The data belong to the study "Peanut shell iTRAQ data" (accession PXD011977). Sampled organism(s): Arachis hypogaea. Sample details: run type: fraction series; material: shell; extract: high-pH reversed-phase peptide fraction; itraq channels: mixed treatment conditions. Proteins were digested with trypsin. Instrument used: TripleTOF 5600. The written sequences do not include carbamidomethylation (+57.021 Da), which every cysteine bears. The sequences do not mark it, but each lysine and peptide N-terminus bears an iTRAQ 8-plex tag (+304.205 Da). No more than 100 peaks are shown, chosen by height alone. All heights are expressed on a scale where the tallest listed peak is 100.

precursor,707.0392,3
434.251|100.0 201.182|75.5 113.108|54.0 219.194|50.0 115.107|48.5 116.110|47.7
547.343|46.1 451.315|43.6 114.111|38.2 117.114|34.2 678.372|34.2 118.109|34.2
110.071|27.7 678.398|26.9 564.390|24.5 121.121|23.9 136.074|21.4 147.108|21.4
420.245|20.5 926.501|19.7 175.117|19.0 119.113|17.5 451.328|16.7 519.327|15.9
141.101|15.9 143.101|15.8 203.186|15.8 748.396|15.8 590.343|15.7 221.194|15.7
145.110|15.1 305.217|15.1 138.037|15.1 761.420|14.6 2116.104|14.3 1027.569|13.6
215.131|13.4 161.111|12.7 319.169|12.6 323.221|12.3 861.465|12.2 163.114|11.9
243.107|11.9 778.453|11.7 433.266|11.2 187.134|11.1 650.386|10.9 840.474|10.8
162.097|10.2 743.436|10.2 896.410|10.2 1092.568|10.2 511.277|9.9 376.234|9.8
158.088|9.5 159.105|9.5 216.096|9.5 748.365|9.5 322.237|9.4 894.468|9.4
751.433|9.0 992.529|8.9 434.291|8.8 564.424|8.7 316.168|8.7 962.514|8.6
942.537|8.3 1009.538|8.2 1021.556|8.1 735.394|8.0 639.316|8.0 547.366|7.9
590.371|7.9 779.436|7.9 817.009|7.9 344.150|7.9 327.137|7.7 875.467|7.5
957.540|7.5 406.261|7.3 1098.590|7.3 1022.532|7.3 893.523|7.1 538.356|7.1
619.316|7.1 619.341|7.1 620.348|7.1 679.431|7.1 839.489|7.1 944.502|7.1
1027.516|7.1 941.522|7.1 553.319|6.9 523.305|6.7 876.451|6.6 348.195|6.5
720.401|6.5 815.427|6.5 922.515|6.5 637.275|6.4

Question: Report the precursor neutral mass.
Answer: 2118.096 Da = 3 × (m/z − 1.00728).

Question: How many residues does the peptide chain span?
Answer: Peptide length = 13 residues.

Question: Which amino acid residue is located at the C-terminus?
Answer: Lysine, i.e. K.

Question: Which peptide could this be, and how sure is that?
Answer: EIMTNQATSCDLK [firm, 99%]

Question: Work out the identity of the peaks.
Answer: 451.32 = y1 | 679.43 = y3 | 926.50 = y5 | 1098.59 = y7 | 434.25 = b1 | 547.34 = b2 | 678.37 = b3 | 779.44 = b4 | 1092.57 = b7 | 434.29 = y1-NH3 | 547.37 = y2-NH3 | 1009.54 = y6-H2O | 761.42 = b4-H2O | 875.47 = b5-H2O | 876.45 = b5-NH3 | 406.26 = a1 | 650.39 = a3 | 751.43 = a4 | 113.11 = reporter ion | 114.11 = reporter ion | 115.11 = reporter ion | 116.11 = reporter ion | 117.11 = reporter ion | 118.11 = reporter ion | 119.11 = reporter ion | 121.12 = reporter ion

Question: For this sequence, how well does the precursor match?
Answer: The error is +2.2 ppm relative to the theoretical m/z of 707.0376.